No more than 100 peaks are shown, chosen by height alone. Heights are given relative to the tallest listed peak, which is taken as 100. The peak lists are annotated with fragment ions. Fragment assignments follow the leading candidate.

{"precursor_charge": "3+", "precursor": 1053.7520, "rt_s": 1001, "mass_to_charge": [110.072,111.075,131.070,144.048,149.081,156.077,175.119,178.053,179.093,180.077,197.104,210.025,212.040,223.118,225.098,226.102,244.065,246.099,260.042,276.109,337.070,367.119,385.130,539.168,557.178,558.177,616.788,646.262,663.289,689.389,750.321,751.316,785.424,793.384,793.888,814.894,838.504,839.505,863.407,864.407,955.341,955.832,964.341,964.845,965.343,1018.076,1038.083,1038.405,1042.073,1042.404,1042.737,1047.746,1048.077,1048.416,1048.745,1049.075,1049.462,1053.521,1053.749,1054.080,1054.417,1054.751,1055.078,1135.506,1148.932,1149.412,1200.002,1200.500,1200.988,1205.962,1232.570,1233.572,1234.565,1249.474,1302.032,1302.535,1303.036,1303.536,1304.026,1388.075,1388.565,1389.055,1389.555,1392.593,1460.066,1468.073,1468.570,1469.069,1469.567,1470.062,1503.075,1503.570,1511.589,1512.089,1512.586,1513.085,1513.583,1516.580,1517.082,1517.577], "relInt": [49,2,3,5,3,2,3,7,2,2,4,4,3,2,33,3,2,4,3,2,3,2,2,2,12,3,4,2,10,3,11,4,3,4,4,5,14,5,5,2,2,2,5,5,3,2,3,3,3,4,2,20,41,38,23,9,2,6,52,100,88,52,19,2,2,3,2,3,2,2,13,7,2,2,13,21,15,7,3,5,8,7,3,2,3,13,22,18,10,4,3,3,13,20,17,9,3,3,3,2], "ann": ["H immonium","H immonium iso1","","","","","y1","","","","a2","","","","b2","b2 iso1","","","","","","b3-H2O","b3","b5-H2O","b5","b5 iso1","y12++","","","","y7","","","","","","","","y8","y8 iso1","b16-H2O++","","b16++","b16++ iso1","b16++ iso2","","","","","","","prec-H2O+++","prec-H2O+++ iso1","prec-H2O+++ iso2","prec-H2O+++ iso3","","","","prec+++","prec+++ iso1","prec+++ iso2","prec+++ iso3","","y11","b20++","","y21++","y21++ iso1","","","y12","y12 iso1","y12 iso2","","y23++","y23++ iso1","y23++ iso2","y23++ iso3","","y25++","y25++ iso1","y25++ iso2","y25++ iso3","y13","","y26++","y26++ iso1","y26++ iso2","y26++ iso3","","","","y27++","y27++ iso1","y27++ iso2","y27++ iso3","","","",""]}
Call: HSC(cam)GDGFC(cam)SRPNMC(cam)TC(cam)PSGQIAP(ox)SC(cam)GSR
ID confidence: 0.99
Other contenders: none in contention
Error: +1.2 ppm
Bonds covered: 11 of 27
Taxon: Homo sapiens
Order not shown by the fragments: G4-D5, G6-F7, C8-T15, S18-Q20, A22-S27

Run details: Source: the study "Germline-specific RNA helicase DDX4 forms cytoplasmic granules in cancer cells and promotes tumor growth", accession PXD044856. The sample originates from Homo sapiens. Recorded for this sample: treatment: anti-DDX4 immunoprecipitation; extract: immunoprecipitate. The protease used was trypsin. The instrument in this experiment was LTQ Orbitrap Elite; ions were fragmented by HCD.